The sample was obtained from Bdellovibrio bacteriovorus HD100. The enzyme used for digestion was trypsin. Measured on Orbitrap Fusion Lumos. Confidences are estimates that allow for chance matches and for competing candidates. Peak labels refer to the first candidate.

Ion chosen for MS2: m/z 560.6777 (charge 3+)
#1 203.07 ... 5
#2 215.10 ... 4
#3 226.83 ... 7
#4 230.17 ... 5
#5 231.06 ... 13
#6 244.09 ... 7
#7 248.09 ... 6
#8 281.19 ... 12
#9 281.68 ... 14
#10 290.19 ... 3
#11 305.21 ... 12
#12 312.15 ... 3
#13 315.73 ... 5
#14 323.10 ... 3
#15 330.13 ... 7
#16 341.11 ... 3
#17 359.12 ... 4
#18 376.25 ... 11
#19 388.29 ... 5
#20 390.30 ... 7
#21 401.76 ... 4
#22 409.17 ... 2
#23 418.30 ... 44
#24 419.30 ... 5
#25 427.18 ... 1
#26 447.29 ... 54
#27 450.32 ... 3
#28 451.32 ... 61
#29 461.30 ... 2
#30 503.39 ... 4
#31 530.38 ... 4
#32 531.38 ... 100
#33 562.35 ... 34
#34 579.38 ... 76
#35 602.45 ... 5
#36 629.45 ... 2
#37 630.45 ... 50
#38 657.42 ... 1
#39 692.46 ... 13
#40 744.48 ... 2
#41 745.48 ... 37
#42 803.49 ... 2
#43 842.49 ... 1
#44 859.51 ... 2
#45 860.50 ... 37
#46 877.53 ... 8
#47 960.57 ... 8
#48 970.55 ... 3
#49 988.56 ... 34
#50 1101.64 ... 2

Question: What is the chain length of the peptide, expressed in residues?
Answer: It contains 9 residues.

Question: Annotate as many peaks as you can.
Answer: 451.32 [y1 +K[TMTpro]], 579.38 [y2 +Q], 290.19 [y2²⁺], 692.46 [y3 +I], 418.30 [b1 +[TMTpro]-L], 531.38 [b2 +L], 630.45 [b3 +V], 745.48 [b4 +D], 860.50 [b5 +D], 988.56 [b6 +Q], 1101.64 [b7 +I], 562.35 [y2-NH3], 281.68 [y2-NH3²⁺], 803.49 [y4-NH3], 842.49 [b5-H2O], 970.55 [b6-H2O], 390.30 [a1], 503.39 [a2], 602.45 [a3], 960.57 [a6], 203.07 [DD-CO internal], 215.10 [VD internal], 231.06 [DD internal], 244.09 [DQ internal], 330.13 [VDD internal], 359.12 [DDQ internal], 305.21 [whole tag]

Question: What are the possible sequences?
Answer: [TMTpro]-LLVDDQIQK[TMTpro], 99%

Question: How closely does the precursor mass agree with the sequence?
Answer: With a calculated m/z of 560.6778, the error comes to -0.1 ppm.

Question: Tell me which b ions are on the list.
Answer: b1, b2, b3, b4, b5, b6 and b7.